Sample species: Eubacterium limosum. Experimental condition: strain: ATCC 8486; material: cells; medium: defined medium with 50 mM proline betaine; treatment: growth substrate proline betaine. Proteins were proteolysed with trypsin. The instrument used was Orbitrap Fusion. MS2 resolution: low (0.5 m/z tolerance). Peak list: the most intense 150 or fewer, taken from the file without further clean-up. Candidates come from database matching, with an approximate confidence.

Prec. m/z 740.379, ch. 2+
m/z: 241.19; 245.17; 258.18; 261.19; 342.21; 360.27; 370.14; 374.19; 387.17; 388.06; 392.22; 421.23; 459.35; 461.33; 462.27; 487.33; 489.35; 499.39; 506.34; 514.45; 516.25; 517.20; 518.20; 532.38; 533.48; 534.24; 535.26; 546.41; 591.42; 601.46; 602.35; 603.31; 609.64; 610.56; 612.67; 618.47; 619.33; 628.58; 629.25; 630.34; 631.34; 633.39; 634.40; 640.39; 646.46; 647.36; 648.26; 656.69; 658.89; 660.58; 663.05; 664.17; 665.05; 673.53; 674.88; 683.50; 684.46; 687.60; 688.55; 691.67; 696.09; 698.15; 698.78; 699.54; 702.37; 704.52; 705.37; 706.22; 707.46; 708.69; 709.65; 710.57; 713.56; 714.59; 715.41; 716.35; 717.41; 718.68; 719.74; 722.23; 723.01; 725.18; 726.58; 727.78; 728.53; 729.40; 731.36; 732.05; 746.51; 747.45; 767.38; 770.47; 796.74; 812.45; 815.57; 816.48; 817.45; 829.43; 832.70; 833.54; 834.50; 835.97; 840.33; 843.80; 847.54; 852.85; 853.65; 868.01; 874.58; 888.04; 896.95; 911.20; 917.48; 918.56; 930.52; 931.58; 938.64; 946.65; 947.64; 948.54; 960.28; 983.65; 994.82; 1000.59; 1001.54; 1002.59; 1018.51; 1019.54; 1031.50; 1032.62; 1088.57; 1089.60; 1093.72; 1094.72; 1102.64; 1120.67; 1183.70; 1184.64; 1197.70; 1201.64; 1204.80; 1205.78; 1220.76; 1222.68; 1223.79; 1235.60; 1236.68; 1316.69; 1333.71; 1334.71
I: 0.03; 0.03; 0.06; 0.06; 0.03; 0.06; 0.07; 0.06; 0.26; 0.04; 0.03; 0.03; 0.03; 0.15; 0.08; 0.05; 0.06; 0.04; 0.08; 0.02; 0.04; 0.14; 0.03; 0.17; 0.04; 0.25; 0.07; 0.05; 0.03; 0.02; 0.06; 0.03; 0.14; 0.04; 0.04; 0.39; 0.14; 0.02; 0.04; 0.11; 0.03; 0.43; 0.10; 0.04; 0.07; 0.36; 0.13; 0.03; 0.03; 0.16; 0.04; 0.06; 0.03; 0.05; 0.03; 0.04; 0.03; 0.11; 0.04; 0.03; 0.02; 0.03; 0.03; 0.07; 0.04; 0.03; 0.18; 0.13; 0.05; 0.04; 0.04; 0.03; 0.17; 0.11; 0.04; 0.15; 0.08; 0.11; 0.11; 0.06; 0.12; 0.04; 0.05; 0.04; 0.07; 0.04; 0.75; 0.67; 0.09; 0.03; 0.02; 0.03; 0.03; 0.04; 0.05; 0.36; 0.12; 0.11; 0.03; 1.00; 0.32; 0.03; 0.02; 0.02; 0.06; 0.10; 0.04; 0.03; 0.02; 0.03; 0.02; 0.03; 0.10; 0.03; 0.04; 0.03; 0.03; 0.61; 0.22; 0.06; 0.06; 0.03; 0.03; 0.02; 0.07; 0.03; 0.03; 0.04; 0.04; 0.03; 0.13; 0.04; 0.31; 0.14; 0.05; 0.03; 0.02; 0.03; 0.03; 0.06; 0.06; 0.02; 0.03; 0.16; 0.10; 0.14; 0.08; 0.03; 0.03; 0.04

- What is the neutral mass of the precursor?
  Mass (neutral) 1478.743 Da, computed as (m/z − 1.00728) × 2.

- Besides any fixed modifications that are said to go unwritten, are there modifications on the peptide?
  Yes. To be listed: carbamidomethylation on C1.

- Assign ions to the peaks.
  b2: 258.18
y2: 261.19
y3: 360.27
b3: 387.17
b3 iso1: 388.06
y4: 461.33
a4: 506.34
b4-18: 516.25
b4-17: 517.20
b4-17 iso1: 518.20
y5: 532.38
y5 iso1: 533.48
b4: 534.24
b4 iso1: 535.26
b5-18: 629.25
b5-17: 630.34
b5-17 iso1: 631.34
y6: 633.39
y6 iso1: 634.40
b5: 647.36
b5 iso1: 648.26
y12^2+: 660.58
b6-18: 716.35
b6-18 iso1: 717.41
y7-18: 728.53
prec-18^2+: 731.36
y7: 746.51
y7 iso1: 747.45
y8-18: 815.57
y8-17: 816.48
y8-17 iso1: 817.45
b7-18: 829.43
y8: 833.54
y8 iso1: 834.50
b7: 847.54
b8-18: 930.52
y9: 946.65
y9 iso1: 947.64
b9-18: 1001.54
b9-18 iso1: 1002.59
b9: 1019.54
y10: 1093.72
y10 iso1: 1094.72
b10-18: 1102.64
b10: 1120.67
b11-18: 1201.64
y11: 1222.68
y11 iso1: 1223.79
b12-17: 1316.69
b12: 1333.71

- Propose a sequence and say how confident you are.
  C(cam)PEFISITATVNK (99%)